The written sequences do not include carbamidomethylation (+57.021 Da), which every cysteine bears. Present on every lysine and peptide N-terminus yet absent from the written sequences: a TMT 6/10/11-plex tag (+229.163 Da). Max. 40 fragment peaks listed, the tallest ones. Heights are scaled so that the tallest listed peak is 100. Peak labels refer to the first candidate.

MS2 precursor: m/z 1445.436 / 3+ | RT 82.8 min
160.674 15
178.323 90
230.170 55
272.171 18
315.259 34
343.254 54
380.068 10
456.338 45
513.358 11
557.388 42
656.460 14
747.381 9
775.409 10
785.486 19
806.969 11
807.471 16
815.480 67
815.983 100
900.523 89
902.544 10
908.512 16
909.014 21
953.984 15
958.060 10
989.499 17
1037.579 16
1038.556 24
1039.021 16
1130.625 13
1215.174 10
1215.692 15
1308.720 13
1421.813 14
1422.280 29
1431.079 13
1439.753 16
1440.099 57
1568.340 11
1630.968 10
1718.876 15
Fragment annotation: 272.171 -> y2; 815.480 -> y15^2+; 908.512 -> y17^2+; 1215.174 -> y24^2+; 343.254 -> b1; 456.338 -> b2; 557.388 -> b3; 656.460 -> b4; 785.486 -> b5; 900.523 -> b6; 1037.579 -> b7; 806.969 -> y15-NH3^2+; 315.259 -> a1; 1439.753 -> parent-NH3^3+; 230.170 -> cleaved tag; 807.471 -> y15-NH3^2+ isotope; 815.983 -> y15^2+ isotope; 909.014 -> y17^2+ isotope; 1440.099 -> parent-NH3^3+ isotope
Proposed peptides:
1. ILTVEDHYYEGGIGEAVSSAVVGEPGITVTHLAVNRVPR (strong, 90%)
Bonds covered: 11 of 38
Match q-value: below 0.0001
Species: Homo sapiens
Observed mass: 4333.286 Da

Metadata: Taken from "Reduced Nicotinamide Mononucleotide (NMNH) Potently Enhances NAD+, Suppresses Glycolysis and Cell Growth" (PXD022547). Species: Homo sapiens. Sample details: material: cultured cells. The protein sample was treated with trypsin for digestion. Fragmentation by HCD; spectra measured on Orbitrap Fusion Lumos.